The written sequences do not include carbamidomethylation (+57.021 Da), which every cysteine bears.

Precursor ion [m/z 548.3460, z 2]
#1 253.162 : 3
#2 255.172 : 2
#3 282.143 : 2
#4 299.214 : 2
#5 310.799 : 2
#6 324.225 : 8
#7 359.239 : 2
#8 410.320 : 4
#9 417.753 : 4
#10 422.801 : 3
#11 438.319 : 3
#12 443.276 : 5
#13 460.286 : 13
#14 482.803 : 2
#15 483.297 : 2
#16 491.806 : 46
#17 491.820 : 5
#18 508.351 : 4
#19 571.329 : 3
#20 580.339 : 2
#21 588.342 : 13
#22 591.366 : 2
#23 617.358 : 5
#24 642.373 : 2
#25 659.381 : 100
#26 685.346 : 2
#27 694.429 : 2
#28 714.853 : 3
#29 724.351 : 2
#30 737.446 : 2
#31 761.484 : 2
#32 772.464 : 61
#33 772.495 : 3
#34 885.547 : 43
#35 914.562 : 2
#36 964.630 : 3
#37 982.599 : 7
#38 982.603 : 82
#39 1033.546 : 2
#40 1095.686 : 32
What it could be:
1) LPLIAQTLAR	high
Molecular formula: C50H90N14O13
Mass error: -3.4 ppm
Protein: 6,7-dimethyl-8-ribityllumazine synthase 1 (ribH1, Q9A9S4)
Protein positions: 53-62
Organism: Caulobacter vibrioides
Cleavage: one end was not made by the enzyme
Order not shown by the fragments: L8-R10
Interpreted peaks:
b_3: 324.225
y_3: 359.239
y_8²⁺: 443.276
y_4: 460.286
y_9-H2O²⁺: 482.803
y_9-NH3²⁺: 483.297
y_9²⁺: 491.806
b_5: 508.351
y_5: 588.342
y_6: 659.381
b_7: 737.446
y_7: 772.464
y_8: 885.547
y_9: 982.603
prec: 1095.686

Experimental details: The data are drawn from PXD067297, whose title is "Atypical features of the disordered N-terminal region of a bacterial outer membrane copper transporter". The sample originates from Caulobacter vibrioides NA1000. Recorded for this sample: strain: NA1000; medium: PYE. Enzyme: trypsin. For these measurements the instrument was timsTOF Pro.